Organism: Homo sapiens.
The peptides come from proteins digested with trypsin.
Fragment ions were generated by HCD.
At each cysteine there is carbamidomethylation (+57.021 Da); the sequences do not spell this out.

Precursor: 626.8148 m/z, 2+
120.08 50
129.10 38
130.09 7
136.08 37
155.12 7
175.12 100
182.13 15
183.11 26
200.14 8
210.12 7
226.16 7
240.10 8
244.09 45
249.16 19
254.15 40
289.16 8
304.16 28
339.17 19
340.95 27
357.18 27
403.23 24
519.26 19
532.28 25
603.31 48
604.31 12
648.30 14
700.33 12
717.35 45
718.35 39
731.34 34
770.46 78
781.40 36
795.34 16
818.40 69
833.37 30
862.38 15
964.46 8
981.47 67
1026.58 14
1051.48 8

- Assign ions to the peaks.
  imm Y (136.08), y1 (175.12), b3-H2O (254.15), y3 (403.23), y4 (532.28), y5 (603.31), y6-NH3 (700.33), y6 (717.35), y7 (818.40), b8-NH3 (833.37), y8 (981.47)

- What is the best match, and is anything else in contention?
  GTIYTNAEIDR (0.99)

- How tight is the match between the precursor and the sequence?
  Theory gives m/z 626.8120; the error is then +4.4 ppm.

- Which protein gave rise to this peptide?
  Protocadherin Fat 4 (FAT4, Q6V0I7), residues 1476 to 1486.

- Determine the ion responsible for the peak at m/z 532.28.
  The peak at m/z 532.28 is the ion y4, which here means the last 4 residues (EIDR), charge 1+.

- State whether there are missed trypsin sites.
  It has none.